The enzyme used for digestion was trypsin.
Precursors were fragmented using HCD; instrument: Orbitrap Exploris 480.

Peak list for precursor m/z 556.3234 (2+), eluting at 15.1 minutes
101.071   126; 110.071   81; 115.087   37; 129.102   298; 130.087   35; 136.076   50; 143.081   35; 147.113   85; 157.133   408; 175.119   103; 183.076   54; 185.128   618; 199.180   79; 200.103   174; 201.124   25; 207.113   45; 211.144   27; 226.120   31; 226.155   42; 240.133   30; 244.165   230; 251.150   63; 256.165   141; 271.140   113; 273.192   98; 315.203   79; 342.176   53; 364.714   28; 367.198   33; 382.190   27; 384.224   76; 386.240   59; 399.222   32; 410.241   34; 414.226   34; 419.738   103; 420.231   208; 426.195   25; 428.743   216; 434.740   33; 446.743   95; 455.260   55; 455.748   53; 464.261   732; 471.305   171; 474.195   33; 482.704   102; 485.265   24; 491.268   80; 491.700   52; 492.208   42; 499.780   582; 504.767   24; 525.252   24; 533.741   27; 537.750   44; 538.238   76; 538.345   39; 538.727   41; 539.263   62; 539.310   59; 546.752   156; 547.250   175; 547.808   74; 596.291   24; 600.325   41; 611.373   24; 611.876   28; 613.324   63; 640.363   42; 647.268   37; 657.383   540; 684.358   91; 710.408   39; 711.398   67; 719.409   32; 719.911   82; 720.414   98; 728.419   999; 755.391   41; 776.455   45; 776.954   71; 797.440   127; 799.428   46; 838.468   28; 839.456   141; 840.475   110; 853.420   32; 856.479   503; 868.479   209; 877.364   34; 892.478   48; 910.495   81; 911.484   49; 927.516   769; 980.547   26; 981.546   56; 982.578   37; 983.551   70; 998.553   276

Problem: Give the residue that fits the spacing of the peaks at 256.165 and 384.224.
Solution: Subtraction gives 128.059, which matches the residue mass of glutamine (Q) (128.059).

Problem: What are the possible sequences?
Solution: LAAQAWRAPK (confidence 0.99)

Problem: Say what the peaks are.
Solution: 147.113 y1 +K, 244.165 y2 +P, 315.203 y3 +A, 471.305 y4 +R, 657.383 y5 +W, 728.419 y6 +A, 364.714 y6++, 856.479 y7 +Q, 428.743 y7++, 927.516 y8 +A, 464.261 y8++, 998.553 y9 +A, 499.780 y9++, 185.128 b2 +LA, 256.165 b3 +A, 384.224 b4 +Q, 455.260 b5 +A, 797.440 b7 +WR, 399.222 b7++, 868.479 b8 +A, 434.740 b8++, 129.102 y1-H2O, 130.087 y1-NH3, 226.155 y2-H2O, 711.398 y6-NH3, 839.456 y7-NH3, 420.231 y7-NH3++, 910.495 y8-NH3, 455.748 y8-NH3++, 491.268 y9-NH3++, 367.198 b4-NH3, 157.133 a2, 547.808 p-NH3++, 115.087 internal AA-CO, 143.081 internal AA, 200.103 internal AQ, 271.140 internal AAQ, 342.176 internal AAQA, 414.226 internal AWR, 485.265 internal AWRA, 101.071 Imm-Q

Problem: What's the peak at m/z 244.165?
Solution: Peak m/z 244.165 -> y2: the last 2 residues (PK), charge 1+.